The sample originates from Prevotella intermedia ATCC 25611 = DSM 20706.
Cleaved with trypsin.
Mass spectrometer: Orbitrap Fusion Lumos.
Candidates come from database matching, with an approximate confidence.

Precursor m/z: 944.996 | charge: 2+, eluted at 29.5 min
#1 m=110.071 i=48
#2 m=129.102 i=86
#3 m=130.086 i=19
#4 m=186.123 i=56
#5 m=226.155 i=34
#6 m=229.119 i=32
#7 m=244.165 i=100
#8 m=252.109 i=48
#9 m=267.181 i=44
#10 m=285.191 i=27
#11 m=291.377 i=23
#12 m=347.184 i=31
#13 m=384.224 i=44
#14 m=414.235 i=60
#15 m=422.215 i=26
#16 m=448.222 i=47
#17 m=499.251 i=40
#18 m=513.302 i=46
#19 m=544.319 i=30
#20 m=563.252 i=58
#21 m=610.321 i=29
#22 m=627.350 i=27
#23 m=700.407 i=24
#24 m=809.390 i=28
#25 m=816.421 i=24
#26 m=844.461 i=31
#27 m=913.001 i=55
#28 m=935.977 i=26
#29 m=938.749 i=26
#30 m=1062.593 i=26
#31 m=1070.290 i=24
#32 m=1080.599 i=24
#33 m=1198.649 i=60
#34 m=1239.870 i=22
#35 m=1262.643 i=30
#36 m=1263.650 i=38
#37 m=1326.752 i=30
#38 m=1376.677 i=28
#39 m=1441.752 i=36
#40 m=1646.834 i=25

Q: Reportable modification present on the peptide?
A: Yes, list deamidation on N13 and oxidation on M15.

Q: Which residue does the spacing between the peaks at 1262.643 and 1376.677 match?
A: It works out to 114.034, which fits asparagine (N) (residue mass 114.043).

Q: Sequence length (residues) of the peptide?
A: The peptide has 17 residues.

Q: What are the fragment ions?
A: y2 (244.165); y4 (448.222); y5 (563.252); y7 (809.390); y11 (1262.643); y12 (1376.677); b2 (186.123); b3 (285.191); b4 (414.235); b5 (513.302); b6 (627.350); b10 (1080.599); b12 (1326.752); b13 (1441.752); y1-H2O (129.102); y1-NH3 (130.086); y2-H2O (226.155); y4-CH4SO (384.224); y5-CH4SO (499.251); y8-CH4SO (844.461); y11-CH4SO (1198.649); b3-H2O (267.181); b6-NH3 (610.321); b10-H2O (1062.593); precursor-CH4SO++ (913.001); precursor-H2O++ (935.977); int VE (229.119); int PEKVFV (700.407); y11 isotope (1263.650)

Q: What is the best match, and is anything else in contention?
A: GKVEVNPEKVFVN[+0.9840]GM[+15.9949]PK
P(correct): 99%

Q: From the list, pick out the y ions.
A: y2, y4, y5, y7, y11 and y12.

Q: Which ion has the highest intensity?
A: The annotation at m/z 244.165 is y2, which stands for the last 2 residues (PK), charge 1+.

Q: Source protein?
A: DUF4595 domain-containing protein (CTM59_12480, A0A2M8TI63), residues 36 to 52; number of other genes with the same peptide: 11.

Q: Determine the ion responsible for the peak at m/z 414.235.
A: Identity of m/z 414.235: b4 - the first 4 residues (GKVE), charge 1+.